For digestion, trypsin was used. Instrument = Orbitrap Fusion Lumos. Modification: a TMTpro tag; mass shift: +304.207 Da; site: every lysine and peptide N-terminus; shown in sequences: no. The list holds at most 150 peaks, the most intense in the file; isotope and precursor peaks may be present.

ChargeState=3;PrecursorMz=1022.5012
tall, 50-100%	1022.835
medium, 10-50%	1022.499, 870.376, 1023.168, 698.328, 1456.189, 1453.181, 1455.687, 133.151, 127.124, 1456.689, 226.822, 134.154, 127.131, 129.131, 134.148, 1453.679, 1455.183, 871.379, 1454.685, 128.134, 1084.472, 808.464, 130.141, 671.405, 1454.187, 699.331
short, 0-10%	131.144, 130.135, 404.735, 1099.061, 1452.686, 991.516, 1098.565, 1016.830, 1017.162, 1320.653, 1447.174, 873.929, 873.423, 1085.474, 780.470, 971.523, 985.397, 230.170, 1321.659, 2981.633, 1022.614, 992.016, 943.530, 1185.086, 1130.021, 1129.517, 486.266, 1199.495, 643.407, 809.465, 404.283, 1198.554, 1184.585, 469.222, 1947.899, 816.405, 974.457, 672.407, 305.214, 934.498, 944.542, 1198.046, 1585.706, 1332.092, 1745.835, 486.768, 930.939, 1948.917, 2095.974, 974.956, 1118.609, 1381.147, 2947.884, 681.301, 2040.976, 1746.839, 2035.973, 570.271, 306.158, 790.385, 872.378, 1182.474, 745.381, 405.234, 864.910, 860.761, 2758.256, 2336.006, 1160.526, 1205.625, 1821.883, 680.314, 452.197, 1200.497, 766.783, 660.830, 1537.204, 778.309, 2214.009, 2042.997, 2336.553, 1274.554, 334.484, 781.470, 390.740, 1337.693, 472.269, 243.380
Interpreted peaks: 127.124 (tag reporter), 127.131 (tag reporter), 128.134 (tag reporter), 129.131 (tag reporter), 130.135 (tag reporter), 130.141 (tag reporter), 131.144 (tag reporter), 133.151 (tag reporter), 134.148 (tag reporter), 134.154 (tag reporter), 305.214 (tag ion), 306.158 (y2), 404.283 (b1), 404.735 (b5(2+)), 405.234 (b5(2+)+i), 452.197 (y3-NH3), 469.222 (y3), 486.266 (b6(2+)), 486.768 (b6(2+)+i), 570.271 (y4), 643.407 (a4), 660.830 (b9(2+)), 671.405 (b4), 672.407 (b4+i), 680.314 (y5-H2O), 681.301 (y5-NH3), 698.328 (y5), 699.331 (y5+i), 780.470 (a5), 781.470 (a5+i), 808.464 (b5), 809.465 (b5+i), 816.405 (y11(2+)), 864.910 (y12-NH3(2+)), 870.376 (y7), 871.379 (y7+i), 872.378 (y7+2i), 873.423 (y12(2+)), 873.929 (y12(2+)+i), 930.939 (y13(2+)), 943.530 (a6), 944.542 (a6+i), 971.523 (b6), 974.457 (y14(2+)), 974.956 (y14(2+)+i), 985.397 (y8), 991.516 (b12(2+)), 992.016 (b12(2+)+i), 1016.830 (precursor-NH3(3+)), 1017.162 (precursor-NH3(3+)+i), 1022.499 (precursor(3+)), 1022.835 (precursor(3+)+i), 1023.168 (precursor(3+)+2i), 1084.472 (y9), 1085.474 (y9+i), 1098.565 (b14(2+)), 1099.061 (b14(2+)+i), 1129.517 (y16(2+)), 1130.021 (y16(2+)+i), 1182.474 (y10-NH3), 1184.585 (b16(2+)), 1185.086 (b16(2+)+i), 1198.046 (y17(2+)), 1198.554 (y17(2+)+i), 1199.495 (y10), 1200.497 (y10+i), 1205.625 (b8), 1320.653 (b9), 1321.659 (b9+i), 1745.835 (y12), 1746.839 (y12+i), 1947.899 (y14), 1948.917 (y14+i)
Call: VD(-18.01)GLHYFSDNKDVDGDQTYMR - probable, 85%; another sequence or form - unlikely, 15%
Elemental formula: C122[13C]14H203N31[15N]4O43S | Calculated monoisotopic mass: 3064.4846 Da | Intensity explained: 73% | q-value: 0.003